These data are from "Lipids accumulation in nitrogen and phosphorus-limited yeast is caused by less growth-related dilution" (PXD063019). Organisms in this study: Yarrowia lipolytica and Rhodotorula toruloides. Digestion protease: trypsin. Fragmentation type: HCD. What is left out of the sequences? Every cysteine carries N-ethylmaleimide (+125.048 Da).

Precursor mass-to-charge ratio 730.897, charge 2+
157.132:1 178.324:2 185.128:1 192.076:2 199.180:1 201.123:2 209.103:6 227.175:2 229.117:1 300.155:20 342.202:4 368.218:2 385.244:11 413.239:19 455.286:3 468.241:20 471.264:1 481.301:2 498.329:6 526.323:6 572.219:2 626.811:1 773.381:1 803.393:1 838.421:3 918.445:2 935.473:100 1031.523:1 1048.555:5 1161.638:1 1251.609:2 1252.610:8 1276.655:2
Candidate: LADLIPPQQFYR, 90%
Mods: none | Formula: C69H105N17O18 | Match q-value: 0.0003 | Measured neutral mass: 1459.779 Da
Labelled peaks: a2 (157.132) | b2 (185.128) | internal LI-CO (199.180) | internal DL-CO (201.123) | internal LI (227.175) | internal DL (229.117) | b3 (300.155) | internal DLI (342.202) | a4 (385.244) | b4 (413.239) | y7++ (468.241) | a5 (498.329) | b5 (526.323) | y6 (838.421) | y7-NH3 (918.445) | y7 (935.473) | y8-NH3 (1031.523) | y8 (1048.555) | y9 (1161.638) | y10 (1276.655)